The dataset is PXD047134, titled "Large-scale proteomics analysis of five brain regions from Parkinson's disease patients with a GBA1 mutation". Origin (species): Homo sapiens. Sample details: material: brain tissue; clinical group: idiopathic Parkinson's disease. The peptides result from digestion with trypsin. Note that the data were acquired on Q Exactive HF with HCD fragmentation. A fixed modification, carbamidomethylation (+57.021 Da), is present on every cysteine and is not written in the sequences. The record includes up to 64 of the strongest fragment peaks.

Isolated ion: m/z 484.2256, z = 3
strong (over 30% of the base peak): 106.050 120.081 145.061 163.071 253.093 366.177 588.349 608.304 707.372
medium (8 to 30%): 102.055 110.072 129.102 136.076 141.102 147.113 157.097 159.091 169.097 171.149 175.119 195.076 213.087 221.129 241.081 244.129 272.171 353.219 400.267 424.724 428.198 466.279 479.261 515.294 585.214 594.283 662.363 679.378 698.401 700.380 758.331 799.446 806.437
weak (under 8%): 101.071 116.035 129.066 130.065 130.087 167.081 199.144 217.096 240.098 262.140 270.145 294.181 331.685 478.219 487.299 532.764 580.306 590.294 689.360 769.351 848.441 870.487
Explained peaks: 101.071 a(1); 102.055 immonium E; 120.081 immonium F; 159.091 immonium W; 175.119 y(1); 240.098 b(2)-H2O; 241.081 b(2)-NH3; 272.171 y(2); 331.685 y(5)++; 400.267 y(3); 424.724 y(6)++; 478.219 precursor-H2O+++; 515.294 y(4); 532.764 y(8)++; 585.214 b(5)-H2O; 662.363 y(5); 848.441 y(6)
ID: QEETDWFDKPR 0.99
Formula: C64H91N17O22
Error: +1.7 ppm
Explained intensity: 19%
Bonds covered: 7 of 10
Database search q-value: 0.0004
Specificity: one end was not made by the enzyme